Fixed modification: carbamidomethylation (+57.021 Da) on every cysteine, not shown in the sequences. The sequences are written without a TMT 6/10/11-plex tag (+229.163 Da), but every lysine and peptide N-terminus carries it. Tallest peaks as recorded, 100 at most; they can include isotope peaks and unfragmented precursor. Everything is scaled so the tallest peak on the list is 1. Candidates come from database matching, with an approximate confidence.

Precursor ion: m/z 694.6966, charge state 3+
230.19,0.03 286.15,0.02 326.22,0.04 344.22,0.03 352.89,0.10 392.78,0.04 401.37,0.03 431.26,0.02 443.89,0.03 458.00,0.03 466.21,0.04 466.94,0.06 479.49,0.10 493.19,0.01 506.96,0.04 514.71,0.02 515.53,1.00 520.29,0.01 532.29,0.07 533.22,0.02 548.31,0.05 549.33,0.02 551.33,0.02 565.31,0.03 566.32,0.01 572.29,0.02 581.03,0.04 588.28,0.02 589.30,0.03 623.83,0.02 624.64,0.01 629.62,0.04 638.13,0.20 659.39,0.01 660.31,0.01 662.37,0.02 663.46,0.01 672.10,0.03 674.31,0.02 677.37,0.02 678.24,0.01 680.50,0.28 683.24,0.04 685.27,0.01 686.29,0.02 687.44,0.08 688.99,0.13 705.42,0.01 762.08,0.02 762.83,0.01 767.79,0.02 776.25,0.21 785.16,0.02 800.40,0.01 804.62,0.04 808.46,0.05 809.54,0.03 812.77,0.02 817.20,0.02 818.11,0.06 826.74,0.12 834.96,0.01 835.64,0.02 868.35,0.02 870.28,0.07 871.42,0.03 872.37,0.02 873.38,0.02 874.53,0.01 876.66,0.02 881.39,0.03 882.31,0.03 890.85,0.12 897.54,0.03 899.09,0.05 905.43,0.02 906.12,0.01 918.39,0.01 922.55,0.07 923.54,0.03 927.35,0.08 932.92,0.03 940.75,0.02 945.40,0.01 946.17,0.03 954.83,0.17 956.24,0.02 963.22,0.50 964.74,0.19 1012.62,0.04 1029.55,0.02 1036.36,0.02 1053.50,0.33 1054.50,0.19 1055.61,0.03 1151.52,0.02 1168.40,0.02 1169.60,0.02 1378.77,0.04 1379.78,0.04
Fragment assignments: 532.29 [y4]; 808.46 [y6 +LY]; 922.55 [y7 +N]; 1053.50 [y8 +M]; 1378.77 [y11 +PLD]; 344.22 [b1 +N]; 548.31 [b3 +GF]; 352.89 [b4 2+ +R]; 1029.55 [b7 +PLD]; 515.53 [b7 2+]; 638.13 [b9 2+ +MN]; 776.25 [b11 2+ +LY]; 826.74 [b12 2+ +T]; 890.85 [b13 2+ +Q]; 954.83 [b14 2+ +Q]; 677.37 [y5-H2O]; 687.44 [b4-NH3]; 897.54 [b6-NH3]; 688.99 [precursor-H2O 3+]; 533.22 [y4 isotope]; 549.33 [b3 isotope]; 809.54 [y6 isotope]; 923.54 [y7 isotope]; 1054.50 [y8 isotope]; 1379.78 [y11 isotope]
First choice: NGFRPLDMNLYTQQR (0.99)
Calculated monoisotopic mass: 2081.0679 Da; Error: +0.0 ppm; Share of listed intensity explained: 53%; Protein's organism: Mus musculus; Neutral mass: 2081.068 Da; Order not shown by the fragments: G2-F3, P5-D7, L10-Y11

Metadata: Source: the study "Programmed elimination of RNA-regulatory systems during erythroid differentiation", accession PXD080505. Organisms in this study: Homo sapiens and Mus musculus. The sample: material: sorted blood reticulocytes; method: TMT multiplexed, SPS-MS3 with FAIMS; fraction: BPRP fraction 01. The protein sample was treated with trypsin for digestion. Spectra were acquired by CID fragmentation. MS2 resolution: low (0.5 m/z tolerance).